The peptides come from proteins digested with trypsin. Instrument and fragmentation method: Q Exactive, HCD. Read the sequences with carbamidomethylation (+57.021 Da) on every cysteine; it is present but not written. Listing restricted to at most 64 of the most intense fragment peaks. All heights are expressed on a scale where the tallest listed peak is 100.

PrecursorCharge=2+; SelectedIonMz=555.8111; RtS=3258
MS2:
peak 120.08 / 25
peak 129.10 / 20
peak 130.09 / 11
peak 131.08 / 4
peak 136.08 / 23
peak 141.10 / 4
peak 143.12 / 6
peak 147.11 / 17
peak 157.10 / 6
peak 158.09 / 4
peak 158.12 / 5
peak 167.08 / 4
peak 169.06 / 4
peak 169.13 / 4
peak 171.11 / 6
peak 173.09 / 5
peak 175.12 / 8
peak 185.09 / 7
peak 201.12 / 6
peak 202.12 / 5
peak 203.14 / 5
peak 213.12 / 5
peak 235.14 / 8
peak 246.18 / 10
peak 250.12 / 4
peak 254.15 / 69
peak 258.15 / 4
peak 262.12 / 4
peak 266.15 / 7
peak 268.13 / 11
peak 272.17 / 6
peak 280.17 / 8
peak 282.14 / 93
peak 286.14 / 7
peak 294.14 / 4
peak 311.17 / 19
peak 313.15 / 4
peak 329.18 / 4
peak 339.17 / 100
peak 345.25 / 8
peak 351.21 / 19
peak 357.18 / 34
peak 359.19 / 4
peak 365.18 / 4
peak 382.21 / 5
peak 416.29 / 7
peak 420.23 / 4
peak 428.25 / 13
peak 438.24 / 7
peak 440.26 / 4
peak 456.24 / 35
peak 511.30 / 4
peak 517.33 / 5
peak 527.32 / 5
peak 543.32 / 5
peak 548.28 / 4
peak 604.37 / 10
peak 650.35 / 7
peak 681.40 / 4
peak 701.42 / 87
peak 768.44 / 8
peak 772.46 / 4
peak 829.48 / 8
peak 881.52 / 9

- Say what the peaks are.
  147.11 y1 +K; 246.18 y2 +V; 345.25 y3 +V; 416.29 y4 +A; 517.33 y5 +T; 604.37 y6 +S; 701.42 y7 +P; 351.21 y7++; 772.46 y8 +A; 829.48 y9 +G; 169.06 b2 +[-17.0265]-QG; 282.14 b3 +I; 339.17 b4 +G; 129.10 y1-H2O; 130.09 y1-NH3; 254.15 a3; 311.17 a4; 143.12 int GI-CO; 157.10 int PS-CO; 167.08 int PS-H2O; 171.11 int GI; 173.09 int TA; 185.09 int PS; 268.13 int PST-H2O; 286.14 int PST; 313.15 int GAPS; 357.18 int APST; 359.19 int STAV; 456.24 int PSTAV

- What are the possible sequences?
  [-17.0265]-QGIGAPSTAVVK, very high, 99%

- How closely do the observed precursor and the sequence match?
  Referenced to the computed m/z of 555.8113, the error is -0.4 ppm.

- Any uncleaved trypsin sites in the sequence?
  None.